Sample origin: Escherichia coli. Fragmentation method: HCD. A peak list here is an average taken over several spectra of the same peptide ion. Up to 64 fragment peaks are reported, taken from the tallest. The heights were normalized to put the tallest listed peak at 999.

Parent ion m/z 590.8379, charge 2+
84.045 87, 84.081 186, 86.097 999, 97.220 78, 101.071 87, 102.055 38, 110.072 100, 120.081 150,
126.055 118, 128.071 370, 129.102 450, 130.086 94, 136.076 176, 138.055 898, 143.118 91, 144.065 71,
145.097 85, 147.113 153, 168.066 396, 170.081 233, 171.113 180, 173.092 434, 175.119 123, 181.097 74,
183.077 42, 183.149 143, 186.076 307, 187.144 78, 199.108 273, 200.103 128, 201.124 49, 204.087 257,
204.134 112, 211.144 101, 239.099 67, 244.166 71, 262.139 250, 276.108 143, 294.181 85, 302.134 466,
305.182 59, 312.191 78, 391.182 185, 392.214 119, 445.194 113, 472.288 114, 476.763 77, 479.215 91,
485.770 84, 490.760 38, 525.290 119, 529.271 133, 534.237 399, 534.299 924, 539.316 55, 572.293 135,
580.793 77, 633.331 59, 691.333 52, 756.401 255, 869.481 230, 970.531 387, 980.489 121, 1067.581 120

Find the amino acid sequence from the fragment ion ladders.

A neutral mass of 1179.661 Da follows from the precursor at m/z 590.8379 with charge 2+.

Starting from water plus a proton (19.018), the y series reads from the C-terminus:
y1 147.113: +128.095 = K
y2 204.134: +57.021 = G
y3 305.182: +101.048 = T
y4 392.214: +87.032 = S
y5 529.271: +137.057 = H
y7 756.401: +227.130 = a mass that would fit A + R, or L/I + N, or Q + V
y8 869.481: +113.080 = L/I
y9 970.531: +101.050 = T
y10 1067.581: +97.050 = P
Difference between MH+ and the last y ion: 113.09 = L/I

The b-ion series, read from the N-terminus, with a start of 1.007 (one proton):
b2 211.144: +210.137 = a mass that would fit L/I + P
b3 312.191: +101.047 = T
b5 539.316: +227.125 = a mass that would fit A + R, or L/I + N, or Q + V

Joining the ladders at b 539.316 and y 756.401: 114.04 = N
Joining the ladders at b 539.316 and y 529.271: 113.09 = L/I

The matching sequence is IPTINIHSTGK, which has a calculated mass of 1179.661 Da. The mass differences alone cannot distinguish L from I.

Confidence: 99%
Marked peaks: 84.081: immonium K-NH3, 86.097: immonium L/I, 110.072: immonium H, 129.102: y1-H2O, 130.086: y1-NH3, 147.113: y1, 183.149: a2, 204.134: y2, 211.144: b2, 294.181: b3-H2O, 305.182: y3, 312.191: b3, 392.214: y4, 476.763: y9-H2O^2, 485.770: y9^2, 525.290: y10-H2O^2, 529.271: y5, 534.299: y10^2, 539.316: b5, 756.401: y7, 869.481: y8, 970.531: y9, 1067.581: y10